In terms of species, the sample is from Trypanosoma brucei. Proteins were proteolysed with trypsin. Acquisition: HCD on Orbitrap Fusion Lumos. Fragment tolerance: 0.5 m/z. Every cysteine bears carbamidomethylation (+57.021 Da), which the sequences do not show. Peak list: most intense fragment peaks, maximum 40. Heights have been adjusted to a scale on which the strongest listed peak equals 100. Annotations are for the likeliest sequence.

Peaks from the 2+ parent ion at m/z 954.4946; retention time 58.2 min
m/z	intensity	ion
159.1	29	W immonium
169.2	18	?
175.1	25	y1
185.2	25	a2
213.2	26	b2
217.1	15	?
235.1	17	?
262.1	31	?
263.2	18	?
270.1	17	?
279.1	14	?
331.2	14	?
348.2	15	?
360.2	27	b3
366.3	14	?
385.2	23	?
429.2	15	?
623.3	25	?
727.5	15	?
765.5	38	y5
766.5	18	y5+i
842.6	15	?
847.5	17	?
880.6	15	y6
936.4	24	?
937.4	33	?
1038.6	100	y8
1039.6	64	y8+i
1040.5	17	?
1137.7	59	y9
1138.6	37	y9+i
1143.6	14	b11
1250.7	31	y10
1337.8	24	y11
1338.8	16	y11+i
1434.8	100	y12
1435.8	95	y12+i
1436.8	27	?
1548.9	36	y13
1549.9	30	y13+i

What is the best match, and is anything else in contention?
VLM[Oxidation]NPSLVGTDQWYLR
Probability correct: 0.99

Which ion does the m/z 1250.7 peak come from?
It is y10 at m/z 1250.7: the last 10 residues (LVGTDQWYLR), charge 1+.